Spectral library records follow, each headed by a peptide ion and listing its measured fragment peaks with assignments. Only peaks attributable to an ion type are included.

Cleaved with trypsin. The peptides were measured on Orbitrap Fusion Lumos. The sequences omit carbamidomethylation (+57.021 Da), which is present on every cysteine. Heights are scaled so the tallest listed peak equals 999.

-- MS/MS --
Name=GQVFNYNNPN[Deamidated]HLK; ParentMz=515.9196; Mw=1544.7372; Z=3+
M/Z|int|Ion
136.076|441|imm Y
147.112|256|y(1)
169.061|383|b(2)-NH3
186.087|832|b(2)
219.149|212|int. VF-CO
247.144|106|int. VF
250.118|138|int. NY-CO
251.150|90|int. HL
260.197|190|y(2)
262.119|253|int. FN
278.114|118|int. NY
285.156|117|b(3)
350.145|147|int. PN[Deamidated]H
361.188|100|int. VFN
397.256|323|y(3)
463.231|115|int. PN[Deamidated]HL
512.283|186|y(4)
609.338|999|y(5)
723.381|110|y(6)
820.399|113|y(7)-NH3
837.420|260|y(7)
1000.486|273|y(8)
1097.505|80|y(9)-NH3
1114.527|172|y(9)
Assignment confidence: 0.98

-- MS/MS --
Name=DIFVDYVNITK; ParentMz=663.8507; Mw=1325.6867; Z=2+
M/Z|int|Ion
129.102|44|y(1)-H2O
130.086|15|y(1)-NH3
136.076|64|imm Y
147.113|45|y(1)
200.139|31|int. NI-CO
201.123|999|a(2)
214.119|41|int. VN
215.139|14|int. IT
219.149|285|int. FV-CO
228.135|32|int. NI
229.118|415|b(2)
230.150|22|y(2)-H2O
233.165|23|int. IF-CO
235.144|15|int. YV-CO
247.144|73|int. FV
248.160|145|y(2)
251.103|48|int. DY-CO
261.159|29|int. IF
263.140|17|int. YV
279.098|108|int. DY
327.203|21|int. VNI
329.183|34|int. NIT
361.245|87|y(3)
362.171|121|int. FVD
376.187|166|b(3)
377.184|41|int. YVN
378.167|153|int. VDY
458.261|41|y(4)-NH3
475.287|230|y(4)
477.235|26|int. VDYV
490.266|20|int. YVNI
492.210|163|int. DYVN
525.235|58|int. FVDY
574.356|130|y(5)
737.419|216|y(6)
852.446|760|y(7)
951.513|360|y(8)
1098.580|283|y(9)
Assignment confidence: 0.99